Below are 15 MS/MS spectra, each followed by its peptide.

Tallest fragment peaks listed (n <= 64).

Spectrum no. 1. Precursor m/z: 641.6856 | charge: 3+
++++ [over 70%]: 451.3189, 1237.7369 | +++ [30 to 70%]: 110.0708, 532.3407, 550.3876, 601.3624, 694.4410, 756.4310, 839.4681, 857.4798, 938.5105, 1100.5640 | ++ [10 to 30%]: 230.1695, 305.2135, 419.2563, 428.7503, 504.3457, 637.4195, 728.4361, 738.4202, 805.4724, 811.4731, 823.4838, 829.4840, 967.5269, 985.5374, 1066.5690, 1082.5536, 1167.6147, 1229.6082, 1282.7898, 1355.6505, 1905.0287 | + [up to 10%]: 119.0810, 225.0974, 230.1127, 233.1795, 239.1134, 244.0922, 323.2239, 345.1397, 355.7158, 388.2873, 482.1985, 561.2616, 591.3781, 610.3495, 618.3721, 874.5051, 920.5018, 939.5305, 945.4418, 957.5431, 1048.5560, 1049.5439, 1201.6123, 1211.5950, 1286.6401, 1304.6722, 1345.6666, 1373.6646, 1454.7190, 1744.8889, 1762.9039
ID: (+304.21)-NLSHTQDEGSVK(+304.21)
P(correct): 99%
Next best: none
Peak labels:
110.0708,imm H
225.0974,internal SH
230.1127,internal TQ
239.1134,internal HT
244.0922,internal QD
305.2135,whole tag
345.1397,internal TQD
419.2563,b1
451.3189,y1
482.1985,internal HTQD
504.3457,a2
532.3407,b2
550.3876,y2
591.3781,a3
601.3624,b3-H2O
637.4195,y3
694.4410,y4
728.4361,a4
738.4202,b4-H2O
756.4310,b4
805.4724,y5-H2O
823.4838,y5
829.4840,a5
839.4681,b5-H2O
857.4798,b5
920.5018,y6-H2O
938.5105,y6
957.5431,a6
967.5269,b6-H2O
985.5374,b6
1048.5560,y7-H2O
1049.5439,y7-NH3
1066.5690,y7
1082.5536,b7-H2O
1100.5640,b7
1167.6147,y8
1201.6123,a8
1211.5950,b8-H2O
1229.6082,b8
1304.6722,y9
1345.6666,a10
1355.6505,b10-H2O
1373.6646,b10
1454.7190,b11-H2O

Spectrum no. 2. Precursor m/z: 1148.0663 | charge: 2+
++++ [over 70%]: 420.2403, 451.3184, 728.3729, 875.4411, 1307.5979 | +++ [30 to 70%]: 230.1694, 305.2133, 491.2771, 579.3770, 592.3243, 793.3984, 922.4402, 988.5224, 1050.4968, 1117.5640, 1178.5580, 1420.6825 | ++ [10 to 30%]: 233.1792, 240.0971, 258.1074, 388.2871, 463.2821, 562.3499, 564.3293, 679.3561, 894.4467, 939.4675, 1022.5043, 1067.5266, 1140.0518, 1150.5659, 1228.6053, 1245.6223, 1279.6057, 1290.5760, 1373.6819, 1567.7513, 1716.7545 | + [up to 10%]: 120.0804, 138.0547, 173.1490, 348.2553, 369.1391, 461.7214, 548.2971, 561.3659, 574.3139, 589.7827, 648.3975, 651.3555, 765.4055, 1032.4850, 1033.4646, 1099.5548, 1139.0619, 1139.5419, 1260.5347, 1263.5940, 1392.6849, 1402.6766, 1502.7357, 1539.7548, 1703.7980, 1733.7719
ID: [+304.2071]-DATSNEQQELFC[+45.9877]QK[+304.2071]
P(correct): 90%
Next best: none
Peak labels:
120.0804,imm F
240.0971,internal EQ-H2O
258.1074,internal EQ
305.2133,whole tag
420.2403,b1
451.3184,y1
463.2821,a2
491.2771,b2
561.3659,y2-H2O
562.3499,y2-NH3
564.3293,a3
574.3139,b3-H2O
579.3770,y2
592.3243,b3
679.3561,b4
728.3729,y3
765.4055,a5
793.3984,b5
875.4411,y4
894.4467,a6
922.4402,b6
988.5224,y5
1022.5043,a7
1032.4850,b7-H2O
1033.4646,b7-NH3
1050.4968,b7
1099.5548,y6-H2O
1117.5640,y6
1139.0619,prec-H2O 2+
1139.5419,prec-NH3 2+
1150.5659,a8
1178.5580,b8
1228.6053,y7-NH3
1245.6223,y7
1279.6057,a9
1290.5760,b9-NH3
1307.5979,b9
1373.6819,y8
1392.6849,a10
1402.6766,b10-H2O
1420.6825,b10
1502.7357,y9
1539.7548,a11
1567.7513,b11
1703.7980,y11
1716.7545,b12

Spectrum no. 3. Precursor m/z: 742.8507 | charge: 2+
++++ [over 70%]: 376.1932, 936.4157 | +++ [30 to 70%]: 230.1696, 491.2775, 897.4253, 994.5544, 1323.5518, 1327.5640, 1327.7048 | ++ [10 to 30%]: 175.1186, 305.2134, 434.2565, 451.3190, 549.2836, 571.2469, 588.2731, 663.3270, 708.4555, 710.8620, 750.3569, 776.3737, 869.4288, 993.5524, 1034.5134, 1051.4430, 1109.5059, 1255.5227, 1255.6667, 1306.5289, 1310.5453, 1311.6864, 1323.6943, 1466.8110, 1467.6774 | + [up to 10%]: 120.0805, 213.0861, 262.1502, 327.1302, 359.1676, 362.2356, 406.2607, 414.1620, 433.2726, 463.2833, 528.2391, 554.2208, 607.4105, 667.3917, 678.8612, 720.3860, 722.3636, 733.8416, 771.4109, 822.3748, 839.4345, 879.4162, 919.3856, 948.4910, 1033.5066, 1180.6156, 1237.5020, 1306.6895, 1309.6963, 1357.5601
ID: (+304.21)-EDNSFPDNSR
P(correct): 99%
Next best: none
Peak labels:
120.0805,imm F
175.1186,y1
213.0861,internal PD
262.1502,y2
305.2134,whole tag
327.1302,internal PDN
359.1676,y3-NH3
376.1932,y3
406.2607,a1
414.1620,internal PDNS
434.2565,b1
549.2836,b2
571.2469,y5-NH3
588.2731,y5
663.3270,b3
722.3636,a4
733.8416,prec-H2O 2+
750.3569,b4
822.3748,y7
869.4288,a5
879.4162,b5-H2O
897.4253,b5
919.3856,y8-NH3
936.4157,y8
1051.4430,y9
1109.5059,b7

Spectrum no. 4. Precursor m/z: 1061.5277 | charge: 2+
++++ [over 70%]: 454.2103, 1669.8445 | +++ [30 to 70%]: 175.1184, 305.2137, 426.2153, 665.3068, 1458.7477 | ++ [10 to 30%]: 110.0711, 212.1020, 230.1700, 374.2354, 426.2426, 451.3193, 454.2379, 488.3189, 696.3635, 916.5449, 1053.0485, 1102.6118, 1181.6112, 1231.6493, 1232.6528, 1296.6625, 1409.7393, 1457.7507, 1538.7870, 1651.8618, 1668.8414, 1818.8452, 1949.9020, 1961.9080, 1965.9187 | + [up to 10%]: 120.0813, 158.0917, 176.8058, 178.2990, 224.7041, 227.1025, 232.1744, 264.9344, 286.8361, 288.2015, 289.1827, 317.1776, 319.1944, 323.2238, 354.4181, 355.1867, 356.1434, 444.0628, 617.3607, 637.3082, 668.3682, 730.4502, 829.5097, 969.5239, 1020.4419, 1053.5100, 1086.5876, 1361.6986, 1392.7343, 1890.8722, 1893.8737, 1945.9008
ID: [+304.2071]-C[+45.9877]PNPEEGESVLELSLR
P(correct): 90%
Next best: none
Peak labels:
158.0917,y1-NH3
175.1184,y1
288.2015,y2
305.2137,whole tag
356.1434,internal PEE
426.2153,a1
454.2103,b1
488.3189,y4
617.3607,y5
637.3082,a3
665.3068,b3
730.4502,y6
829.5097,y7
916.5449,y8
1020.4419,b6
1102.6118,y10
1231.6493,y11
1457.7507,y13
1668.8414,y15

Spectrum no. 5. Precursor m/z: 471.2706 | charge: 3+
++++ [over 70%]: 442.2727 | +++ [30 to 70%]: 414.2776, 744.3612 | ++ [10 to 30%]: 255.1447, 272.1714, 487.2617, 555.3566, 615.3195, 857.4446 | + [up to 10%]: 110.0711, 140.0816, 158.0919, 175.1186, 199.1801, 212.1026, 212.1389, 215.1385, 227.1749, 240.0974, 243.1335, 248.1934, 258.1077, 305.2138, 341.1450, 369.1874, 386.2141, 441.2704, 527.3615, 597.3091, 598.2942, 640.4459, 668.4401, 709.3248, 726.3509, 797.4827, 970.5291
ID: (+304.21)-HLLEQTNPR
P(correct): 99%
Next best: none
Peak labels:
110.0711,imm H
158.0919,y1-NH3
175.1186,y1
199.1801,internal LL-CO
212.1026,internal NP
215.1385,internal LE-CO
227.1749,internal LL
240.0974,internal EQ-H2O
243.1335,internal LE
255.1447,y2-NH3
258.1077,internal EQ
272.1714,y2
305.2138,whole tag
369.1874,y3-NH3
386.2141,y3
414.2776,a1
442.2727,b1
487.2617,y4
527.3615,a2
555.3566,b2
597.3091,y5-H2O
598.2942,y5-NH3
615.3195,y5
640.4459,a3
668.4401,b3
726.3509,y6-H2O
744.3612,y6
797.4827,b4
857.4446,y7
970.5291,y8

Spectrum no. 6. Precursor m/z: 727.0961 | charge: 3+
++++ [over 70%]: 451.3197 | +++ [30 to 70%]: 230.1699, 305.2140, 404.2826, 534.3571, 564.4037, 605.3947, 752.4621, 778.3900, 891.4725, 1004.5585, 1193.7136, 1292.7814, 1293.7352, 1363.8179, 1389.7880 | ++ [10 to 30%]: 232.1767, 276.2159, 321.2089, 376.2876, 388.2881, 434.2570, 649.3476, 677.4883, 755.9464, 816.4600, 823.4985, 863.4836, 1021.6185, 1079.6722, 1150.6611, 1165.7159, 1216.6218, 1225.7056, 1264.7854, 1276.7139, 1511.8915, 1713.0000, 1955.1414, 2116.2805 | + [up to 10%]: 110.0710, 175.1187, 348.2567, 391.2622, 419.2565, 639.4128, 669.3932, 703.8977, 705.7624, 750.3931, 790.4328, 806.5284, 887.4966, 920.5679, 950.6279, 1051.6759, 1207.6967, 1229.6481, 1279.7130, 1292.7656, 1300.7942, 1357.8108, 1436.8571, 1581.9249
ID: (+304.21)-VK(+304.21)NENVAFAM(+15.99)K(+304.21)
P(correct): 99%
Next best: none
Peak labels:
305.2140,whole tag
376.2876,a1
404.2826,b1
451.3197,y1
534.3571,y2-CH4SO
605.3947,y3-CH4SO
669.3932,y3
705.7624,prec-CH4SO 3+
752.4621,y4-CH4SO
755.9464,b8 2+
790.4328,internal K(+304.21)NEN
816.4600,y4
823.4985,y5-CH4SO
887.4966,y5
950.6279,b3
1051.6759,a4
1079.6722,b4
1165.7159,a5
1193.7136,b5
1229.6481,y8
1264.7854,a6
1292.7814,b6
1363.8179,b7
1581.9249,b9

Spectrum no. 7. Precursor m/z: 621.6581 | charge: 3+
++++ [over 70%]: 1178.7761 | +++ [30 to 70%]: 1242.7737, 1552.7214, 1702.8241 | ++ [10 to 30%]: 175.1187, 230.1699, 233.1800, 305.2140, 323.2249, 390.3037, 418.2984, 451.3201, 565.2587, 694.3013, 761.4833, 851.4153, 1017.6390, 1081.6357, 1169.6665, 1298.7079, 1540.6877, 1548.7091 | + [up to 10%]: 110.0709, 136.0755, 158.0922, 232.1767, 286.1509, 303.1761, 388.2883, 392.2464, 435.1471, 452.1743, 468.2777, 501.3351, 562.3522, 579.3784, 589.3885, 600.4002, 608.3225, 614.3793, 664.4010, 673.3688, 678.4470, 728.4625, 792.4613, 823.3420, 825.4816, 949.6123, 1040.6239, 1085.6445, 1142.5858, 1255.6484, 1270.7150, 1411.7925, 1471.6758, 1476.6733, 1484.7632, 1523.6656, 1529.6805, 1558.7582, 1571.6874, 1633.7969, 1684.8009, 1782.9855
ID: [+304.2071]-SSEK[+304.2071]EELC[+45.9877]QR
P(correct): 90%
Next best: none
Peak labels:
158.0922,y1-NH3
175.1187,y1
286.1509,y2-NH3
303.1761,y2
305.2140,whole tag
392.2464,b1
435.1471,y3-NH3
452.1743,y3
565.2587,y4
608.3225,b3
694.3013,y5
823.3420,y6
1040.6239,b4
1169.6665,b5
1255.6484,y7
1270.7150,a6
1298.7079,b6
1411.7925,b7

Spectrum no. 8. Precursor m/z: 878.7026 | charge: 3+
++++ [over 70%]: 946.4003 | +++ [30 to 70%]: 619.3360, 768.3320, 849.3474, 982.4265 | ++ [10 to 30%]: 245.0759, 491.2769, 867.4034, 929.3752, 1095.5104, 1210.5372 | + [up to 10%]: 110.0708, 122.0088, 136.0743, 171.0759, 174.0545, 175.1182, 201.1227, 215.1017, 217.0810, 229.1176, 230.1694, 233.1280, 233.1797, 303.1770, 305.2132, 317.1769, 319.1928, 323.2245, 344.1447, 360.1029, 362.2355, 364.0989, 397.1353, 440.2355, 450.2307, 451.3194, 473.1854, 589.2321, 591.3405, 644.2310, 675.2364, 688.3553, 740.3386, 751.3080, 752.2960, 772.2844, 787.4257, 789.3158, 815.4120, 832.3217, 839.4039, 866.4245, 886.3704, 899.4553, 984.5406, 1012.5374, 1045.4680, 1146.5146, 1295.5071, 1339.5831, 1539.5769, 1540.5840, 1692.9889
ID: [+304.2071]-GEQC[+45.9877]VDIDEC[+45.9877]TVPPYC[+45.9877]HQR
P(correct): 90%
Next best: none
Peak labels:
110.0708,imm H
136.0743,imm Y
175.1182,y1
201.1227,internal TV
215.1017,internal VD
217.0810,internal DE-CO
229.1176,internal DI
245.0759,internal DE
303.1770,y2
305.2132,whole tag
344.1447,internal DID
362.2355,b1
364.0989,internal C[+45.9877]VD
440.2355,y3
473.1854,internal DIDE
491.2769,b2
589.2321,y4
591.3405,a3
619.3360,b3
644.2310,internal PPYC[+45.9877]H
675.2364,internal PYC[+45.9877]HQ
740.3386,a4
751.3080,b4-NH3
752.2960,y5
768.3320,b4
772.2844,internal PPYC[+45.9877]HQ
832.3217,y6-NH3
839.4039,a5
849.3474,y6
867.4034,b5
929.3752,y7-NH3
946.4003,y7
982.4265,b6
1045.4680,y8
1095.5104,b7
1146.5146,y9
1210.5372,b8
1295.5071,y10
1339.5831,b9
1539.5769,y12

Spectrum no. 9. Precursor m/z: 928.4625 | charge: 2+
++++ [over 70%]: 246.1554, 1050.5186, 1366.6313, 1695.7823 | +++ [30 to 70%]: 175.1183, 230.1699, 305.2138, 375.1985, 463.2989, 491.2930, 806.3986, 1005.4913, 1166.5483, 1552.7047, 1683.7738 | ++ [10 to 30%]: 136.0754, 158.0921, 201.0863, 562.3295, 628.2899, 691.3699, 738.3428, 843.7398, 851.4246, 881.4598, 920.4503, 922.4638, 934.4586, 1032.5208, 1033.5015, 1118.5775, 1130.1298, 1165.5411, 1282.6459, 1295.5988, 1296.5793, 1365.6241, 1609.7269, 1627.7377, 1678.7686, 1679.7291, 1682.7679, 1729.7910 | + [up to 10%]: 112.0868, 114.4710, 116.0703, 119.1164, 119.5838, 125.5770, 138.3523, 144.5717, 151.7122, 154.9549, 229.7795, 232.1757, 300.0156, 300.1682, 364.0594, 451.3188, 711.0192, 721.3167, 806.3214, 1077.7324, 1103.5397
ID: (+304.21)-WAEDQALYAEEAR
P(correct): 99%
Next best: none
Peak labels:
112.0868,imm R-NH3
136.0754,imm Y
158.0921,y1-NH3
175.1183,y1
201.0863,internal AE
246.1554,y2
305.2138,whole tag
375.1985,y3
463.2989,a1
491.2930,b1
562.3295,b2
691.3699,b3
721.3167,y6-NH3
738.3428,y6
806.3986,b4
851.4246,y7
922.4638,y8
934.4586,b5
1005.4913,b6
1033.5015,y9-NH3
1050.5186,y9
1118.5775,b7
1165.5411,y10
1365.6241,y12

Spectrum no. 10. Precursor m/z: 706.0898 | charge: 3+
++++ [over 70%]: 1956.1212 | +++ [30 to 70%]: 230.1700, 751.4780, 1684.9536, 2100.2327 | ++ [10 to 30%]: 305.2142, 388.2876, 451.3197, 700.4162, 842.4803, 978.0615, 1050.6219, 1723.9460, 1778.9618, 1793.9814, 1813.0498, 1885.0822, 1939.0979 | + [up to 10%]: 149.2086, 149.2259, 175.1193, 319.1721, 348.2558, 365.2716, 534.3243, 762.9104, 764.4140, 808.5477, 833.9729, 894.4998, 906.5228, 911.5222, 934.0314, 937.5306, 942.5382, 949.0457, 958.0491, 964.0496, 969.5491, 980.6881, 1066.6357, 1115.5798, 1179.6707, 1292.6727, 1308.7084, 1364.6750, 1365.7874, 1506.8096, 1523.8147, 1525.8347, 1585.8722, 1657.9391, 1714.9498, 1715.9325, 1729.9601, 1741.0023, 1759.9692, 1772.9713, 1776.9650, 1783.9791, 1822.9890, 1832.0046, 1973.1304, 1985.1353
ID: (+304.21)-AK(+304.21)EELGEGSRK(+304.21)
P(correct): 99%
Next best: none
Peak labels:
305.2142,whole tag
348.2558,a1
451.3197,y1
700.4162,prec-NH3 3+
751.4780,y4
808.5477,b2
937.5306,y6
1050.6219,y7
1066.6357,b4
1179.6707,y8
1308.7084,y9
1365.7874,b7
1741.0023,y10

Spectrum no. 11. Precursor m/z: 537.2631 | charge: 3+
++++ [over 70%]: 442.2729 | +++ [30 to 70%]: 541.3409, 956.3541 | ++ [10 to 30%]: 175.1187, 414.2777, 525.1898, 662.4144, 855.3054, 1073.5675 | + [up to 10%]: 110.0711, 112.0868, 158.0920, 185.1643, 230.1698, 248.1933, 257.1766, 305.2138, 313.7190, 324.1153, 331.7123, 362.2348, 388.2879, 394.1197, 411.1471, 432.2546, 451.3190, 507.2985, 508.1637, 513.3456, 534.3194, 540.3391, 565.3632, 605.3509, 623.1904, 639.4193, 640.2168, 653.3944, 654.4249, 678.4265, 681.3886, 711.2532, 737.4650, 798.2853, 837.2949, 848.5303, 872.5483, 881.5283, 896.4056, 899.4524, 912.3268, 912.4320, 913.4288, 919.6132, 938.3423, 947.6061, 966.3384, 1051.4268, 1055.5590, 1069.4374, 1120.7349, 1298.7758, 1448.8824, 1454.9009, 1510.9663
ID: [+304.2071]-HVLTGSADNSC[+45.9877]R
P(correct): 90%
Next best: none
Peak labels:
110.0711,imm H
112.0868,imm R-NH3
158.0920,y1-NH3
175.1187,y1
305.2138,whole tag
324.1153,y2
394.1197,y3-NH3
411.1471,y3
414.2777,a1
442.2729,b1
508.1637,y4-NH3
513.3456,a2
525.1898,y4
541.3409,b2
623.1904,y5-NH3
640.2168,y5
654.4249,b3
711.2532,y6
737.4650,b4-H2O
798.2853,y7
837.2949,y8-H2O
855.3054,y8
938.3423,y9-H2O
956.3541,y9
1051.4268,y10-H2O
1069.4374,y10

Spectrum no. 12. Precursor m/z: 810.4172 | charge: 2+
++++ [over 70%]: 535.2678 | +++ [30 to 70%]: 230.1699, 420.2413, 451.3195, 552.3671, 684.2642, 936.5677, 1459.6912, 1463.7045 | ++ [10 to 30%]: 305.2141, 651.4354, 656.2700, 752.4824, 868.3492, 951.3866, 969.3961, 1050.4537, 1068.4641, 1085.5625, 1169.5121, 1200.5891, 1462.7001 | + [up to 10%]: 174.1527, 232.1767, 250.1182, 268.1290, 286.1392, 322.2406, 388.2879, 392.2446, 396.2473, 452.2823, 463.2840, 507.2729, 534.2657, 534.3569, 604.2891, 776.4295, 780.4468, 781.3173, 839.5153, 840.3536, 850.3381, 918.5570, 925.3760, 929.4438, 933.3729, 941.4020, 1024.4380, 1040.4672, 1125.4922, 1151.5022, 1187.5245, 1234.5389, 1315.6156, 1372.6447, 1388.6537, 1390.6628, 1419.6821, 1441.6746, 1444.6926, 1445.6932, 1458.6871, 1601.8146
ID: [+304.2071]-DDC[+45.9877]PSTVTK[+304.2071]
P(correct): 90%
Next best: none
Peak labels:
268.1290,internal PST-H2O
286.1392,internal PST
305.2141,whole tag
392.2446,a1
420.2413,b1
451.3195,y1
507.2729,a2
534.3569,y2-H2O
535.2678,b2
552.3671,y2
651.4354,y3
656.2700,a3
684.2642,b3
752.4824,y4
781.3173,b4
839.5153,y5
840.3536,a5
850.3381,b5-H2O
868.3492,b5
918.5570,y6-H2O
936.5677,y6
941.4020,a6
951.3866,b6-H2O
969.3961,b6
1040.4672,a7
1050.4537,b7-H2O
1068.4641,b7
1085.5625,y7
1151.5022,b8-H2O
1169.5121,b8
1200.5891,y8

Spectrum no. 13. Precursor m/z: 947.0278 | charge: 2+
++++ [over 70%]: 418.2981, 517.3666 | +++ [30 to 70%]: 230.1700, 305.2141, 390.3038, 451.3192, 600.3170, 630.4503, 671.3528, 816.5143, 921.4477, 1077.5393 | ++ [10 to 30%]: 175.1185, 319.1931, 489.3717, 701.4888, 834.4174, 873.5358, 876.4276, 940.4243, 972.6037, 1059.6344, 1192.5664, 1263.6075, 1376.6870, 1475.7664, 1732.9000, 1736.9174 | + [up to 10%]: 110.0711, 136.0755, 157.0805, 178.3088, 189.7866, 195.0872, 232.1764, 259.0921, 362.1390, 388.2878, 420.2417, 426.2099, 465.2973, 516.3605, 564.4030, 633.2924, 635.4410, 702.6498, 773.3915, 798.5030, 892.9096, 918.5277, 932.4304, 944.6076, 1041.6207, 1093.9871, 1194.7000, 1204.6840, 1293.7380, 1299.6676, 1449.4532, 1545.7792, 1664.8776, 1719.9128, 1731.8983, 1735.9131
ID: [+304.2071]-LVLADGVSYAC[+45.9877]K[+304.2071]
P(correct): 90%
Next best: none
Peak labels:
136.0755,imm Y
305.2141,whole tag
390.3038,a1
418.2981,b1
451.3192,y1
489.3717,a2
517.3666,b2
600.3170,y2
630.4503,b3
671.3528,y3
701.4888,b4
798.5030,b5-H2O
816.5143,b5
834.4174,y4
873.5358,b6
921.4477,y5
944.6076,a7
972.6037,b7
1041.6207,b8-H2O
1059.6344,b8
1077.5393,y7
1192.5664,y8
1204.6840,b9-H2O
1263.6075,y9
1293.7380,b10
1376.6870,y10
1475.7664,y11

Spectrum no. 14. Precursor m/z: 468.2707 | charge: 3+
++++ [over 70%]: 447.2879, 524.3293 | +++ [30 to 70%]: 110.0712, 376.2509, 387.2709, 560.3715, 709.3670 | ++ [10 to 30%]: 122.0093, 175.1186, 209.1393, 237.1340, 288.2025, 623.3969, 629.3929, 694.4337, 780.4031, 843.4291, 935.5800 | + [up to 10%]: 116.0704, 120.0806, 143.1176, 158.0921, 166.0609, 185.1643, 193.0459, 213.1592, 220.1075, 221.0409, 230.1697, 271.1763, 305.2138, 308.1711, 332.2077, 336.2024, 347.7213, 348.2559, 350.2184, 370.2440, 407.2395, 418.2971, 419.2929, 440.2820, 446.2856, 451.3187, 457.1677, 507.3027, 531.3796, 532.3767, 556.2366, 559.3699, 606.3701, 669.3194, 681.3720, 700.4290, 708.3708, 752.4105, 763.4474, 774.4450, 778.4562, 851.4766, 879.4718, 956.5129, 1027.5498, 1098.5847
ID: [+304.2071]-AALC[+45.9877]AVHVIR
P(correct): 90%
Next best: none
Peak labels:
110.0712,imm H
158.0921,y1-NH3
175.1186,y1
185.1643,internal VI-CO
193.0459,internal C[+45.9877]A-CO
209.1393,internal VH-CO
213.1592,internal VI
221.0409,internal C[+45.9877]A
237.1340,internal VH
271.1763,y2-NH3
288.2025,y2
305.2138,whole tag
308.1711,internal AVH
336.2024,internal VHV
347.7213,y6 2+
348.2559,a1
350.2184,internal HVI
370.2440,y3-NH3
376.2509,b1
387.2709,y3
407.2395,internal AVHV
419.2929,a2
447.2879,b2
457.1677,internal C[+45.9877]AVH
507.3027,y4-NH3
524.3293,y4
532.3767,a3
560.3715,b3
606.3701,y5-NH3
623.3969,y5
681.3720,a4
694.4337,y6
709.3670,b4
752.4105,a5
780.4031,b5
843.4291,y7
851.4766,a6
879.4718,b6
956.5129,y8
1027.5498,y9

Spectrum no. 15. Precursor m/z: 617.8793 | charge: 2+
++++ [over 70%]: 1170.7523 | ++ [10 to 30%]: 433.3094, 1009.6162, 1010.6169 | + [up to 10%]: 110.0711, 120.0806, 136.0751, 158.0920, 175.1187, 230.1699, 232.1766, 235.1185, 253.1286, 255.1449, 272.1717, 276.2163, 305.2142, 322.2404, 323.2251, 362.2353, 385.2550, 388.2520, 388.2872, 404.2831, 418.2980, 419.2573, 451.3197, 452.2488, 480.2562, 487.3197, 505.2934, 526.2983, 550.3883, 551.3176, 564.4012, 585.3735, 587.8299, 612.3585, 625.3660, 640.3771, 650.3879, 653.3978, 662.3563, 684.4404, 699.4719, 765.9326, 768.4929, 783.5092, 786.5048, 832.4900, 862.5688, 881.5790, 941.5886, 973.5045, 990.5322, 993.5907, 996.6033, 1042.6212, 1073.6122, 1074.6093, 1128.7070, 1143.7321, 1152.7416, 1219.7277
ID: (+304.21)-M(+15.99)VVLSLPR
P(correct): 90%
Next best: none
Peak labels:
158.0920,y1-NH3
175.1187,y1
255.1449,y2-NH3
272.1717,y2
305.2142,whole tag
385.2550,y3
452.2488,b1
487.3197,b2-CH4SO
551.3176,b2
585.3735,y5
650.3879,b3
684.4404,y6
699.4719,b4-CH4SO
783.5092,y7
786.5048,b5-CH4SO
832.4900,b5-H2O
1042.6212,b7-H2O

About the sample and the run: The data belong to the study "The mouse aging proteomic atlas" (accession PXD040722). The biological source of the sample is Mus musculus. The digestion used trypsin. The data come from Orbitrap Fusion Lumos.